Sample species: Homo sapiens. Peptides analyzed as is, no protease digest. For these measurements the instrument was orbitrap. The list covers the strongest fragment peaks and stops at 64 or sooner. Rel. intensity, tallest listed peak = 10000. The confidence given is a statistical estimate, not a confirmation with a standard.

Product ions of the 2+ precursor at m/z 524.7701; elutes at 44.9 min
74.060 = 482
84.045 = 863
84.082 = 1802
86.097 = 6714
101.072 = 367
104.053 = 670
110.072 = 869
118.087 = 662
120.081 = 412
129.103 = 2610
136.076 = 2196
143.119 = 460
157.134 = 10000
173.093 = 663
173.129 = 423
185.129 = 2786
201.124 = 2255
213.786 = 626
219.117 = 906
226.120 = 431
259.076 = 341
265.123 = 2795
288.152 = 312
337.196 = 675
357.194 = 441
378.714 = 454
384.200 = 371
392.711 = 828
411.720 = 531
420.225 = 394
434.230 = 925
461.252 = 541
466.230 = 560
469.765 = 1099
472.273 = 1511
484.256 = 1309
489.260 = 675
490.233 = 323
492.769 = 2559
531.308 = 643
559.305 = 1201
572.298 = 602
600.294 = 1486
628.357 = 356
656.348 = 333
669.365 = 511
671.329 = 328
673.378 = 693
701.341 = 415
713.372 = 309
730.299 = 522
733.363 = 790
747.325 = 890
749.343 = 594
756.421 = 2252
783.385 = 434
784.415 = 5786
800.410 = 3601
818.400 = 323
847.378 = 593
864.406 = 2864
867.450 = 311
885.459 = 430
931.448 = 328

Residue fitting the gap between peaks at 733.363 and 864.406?
The interval measures 131.043 and matches methionine (M), residue mass 131.040.

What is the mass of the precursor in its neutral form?
The value is 1047.526 Da, the product of (m/z − 1.00728) and 2.

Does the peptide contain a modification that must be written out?
Yes, namely oxidation on M8.

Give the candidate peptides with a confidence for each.
AIMRSPQM(+15.99)V
ID confidence: 0.99

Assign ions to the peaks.
a2+ (157.134), Imm-L/I (86.097), b7+ (784.415), y7-CH4SO+ (800.410), y7+ (864.406), y2+ (265.123), b2+ (185.129), p-CH4SO++ (492.769), y2-CH4SO+ (201.124), a7+ (756.421), b4+ (472.273), b5+ (559.305), Imm-Q-NH3 (84.045), b7++ (392.711), y6+ (733.363), Imm-M (104.053), y1+ (118.087), a5+ (531.308), y7-NH3+ (847.378), b8++ (466.230), y6-CH4SO+ (669.365), int PQ (226.120), b7-NH3++ (384.200), Imm-Q (101.072), a6+ (628.357), b6+ (656.348), b8+ (931.448), y4+ (490.233), int MR (288.152), b8-CH4SO+ (867.450)

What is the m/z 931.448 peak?
m/z 931.448 is due to b8+, that is, the first 8 residues (AIMRSPQM), charge 1+.

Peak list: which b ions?
b2, b4, b5, b6, b7 and b8.

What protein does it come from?
Catenin beta-1 (CTNNB1, P35222), residues 187 to 195.